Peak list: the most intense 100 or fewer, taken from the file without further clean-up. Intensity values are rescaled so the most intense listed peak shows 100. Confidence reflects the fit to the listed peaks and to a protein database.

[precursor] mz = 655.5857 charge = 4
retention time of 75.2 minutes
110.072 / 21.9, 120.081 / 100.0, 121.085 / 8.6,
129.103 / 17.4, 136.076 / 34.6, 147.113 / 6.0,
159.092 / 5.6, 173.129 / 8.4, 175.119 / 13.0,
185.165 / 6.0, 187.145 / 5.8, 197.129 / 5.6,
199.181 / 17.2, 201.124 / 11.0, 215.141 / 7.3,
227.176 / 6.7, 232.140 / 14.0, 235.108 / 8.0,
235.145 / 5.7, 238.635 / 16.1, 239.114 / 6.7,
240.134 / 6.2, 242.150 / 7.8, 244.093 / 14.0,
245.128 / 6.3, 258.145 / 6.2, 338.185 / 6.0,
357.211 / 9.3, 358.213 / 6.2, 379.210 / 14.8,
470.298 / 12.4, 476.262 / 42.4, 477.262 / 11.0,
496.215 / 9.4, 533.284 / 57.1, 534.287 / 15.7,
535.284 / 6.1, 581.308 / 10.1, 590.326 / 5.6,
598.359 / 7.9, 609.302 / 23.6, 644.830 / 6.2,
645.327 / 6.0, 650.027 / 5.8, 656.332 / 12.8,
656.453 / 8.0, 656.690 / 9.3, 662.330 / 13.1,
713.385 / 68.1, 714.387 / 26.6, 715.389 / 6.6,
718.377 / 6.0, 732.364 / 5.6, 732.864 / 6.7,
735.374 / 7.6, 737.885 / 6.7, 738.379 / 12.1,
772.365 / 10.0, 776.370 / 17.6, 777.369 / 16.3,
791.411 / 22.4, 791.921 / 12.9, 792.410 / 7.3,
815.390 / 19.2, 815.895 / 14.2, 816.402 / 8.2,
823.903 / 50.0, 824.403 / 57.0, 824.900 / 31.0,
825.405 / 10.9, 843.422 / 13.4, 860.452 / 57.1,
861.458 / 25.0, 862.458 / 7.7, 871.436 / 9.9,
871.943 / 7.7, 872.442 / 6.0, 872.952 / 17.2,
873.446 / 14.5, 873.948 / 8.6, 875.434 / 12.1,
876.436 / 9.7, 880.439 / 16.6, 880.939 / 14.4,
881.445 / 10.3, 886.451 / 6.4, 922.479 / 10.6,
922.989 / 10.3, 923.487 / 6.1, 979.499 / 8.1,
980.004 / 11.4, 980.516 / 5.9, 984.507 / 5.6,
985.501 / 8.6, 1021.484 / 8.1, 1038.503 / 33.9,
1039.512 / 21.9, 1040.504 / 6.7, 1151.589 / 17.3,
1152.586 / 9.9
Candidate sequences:
1. KEVLQDFIGDVSHLYVNEGPFGR (0.99)
Elemental formula: C119H179N31O36; Monoisotopic mass: 2618.3129 Da; Mass error: +0.3 ppm; Matched intensity: 79%; Bonds covered: 19 of 22; Species: Danio rerio
Interpreted peaks: 110.072: imm. H | 120.081: imm. F | 121.085: imm. F iso1 | 136.076: imm. Y | 175.119: y1 | 232.140: y2 | 238.635: y4++ | 240.134: b2-H2O | 242.150: int LQ | 244.093: int QD | 245.128: int PF | 258.145: b2 | 338.185: int SHL | 357.211: b3 | 379.210: y3 | 470.298: b4 | 476.262: y4 | 477.262: y4 iso1 | 533.284: y5 | 534.287: y5 iso1 | 598.359: b5 | 644.830: y11++ | 645.327: y11++ iso1 | 662.330: y6 | 713.385: b6 | 714.387: b6 iso1 | 715.389: b6 iso2 | 737.885: y13++ | 776.370: y7 | 777.369: y7 iso1 | 791.411: b14++ | 815.390: y15-NH3++ | 815.895: y15-NH3++ iso1 | 816.402: y15-NH3++ iso2 | 823.903: y15++ | 824.403: y15++ iso1 | 824.900: y15++ iso2 | 825.405: y15++ iso3 | 843.422: b7-NH3 | 860.452: b7 | 861.458: b7 iso1 | 862.458: b7 iso2 | 871.436: y16-H2O++ | 871.943: y16-H2O++ iso1 | 872.442: y16-H2O++ iso2 | 872.952: b15++ | 873.446: b15++ iso1 | 873.948: b15++ iso2 | 875.434: y8 | 876.436: y8 iso1 | 880.439: y16++ | 880.939: y16++ iso1 | 881.445: y16++ iso2 | 922.479: b16++ | 922.989: b16++ iso1 | 923.487: b16++ iso2 | 979.499: b17++ | 980.004: b17++ iso1 | 1021.484: y9-NH3 | 1038.503: y9 | 1039.512: y9 iso1 | 1151.589: y10 | 1152.586: y10 iso1

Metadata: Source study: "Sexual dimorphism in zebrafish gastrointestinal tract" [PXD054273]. The sample was sourced from Danio rerio. Conditions of this sample: material: gastrointestinal tract. Protease used: trypsin. Instrument = Q Exactive HF; fragmentation = HCD.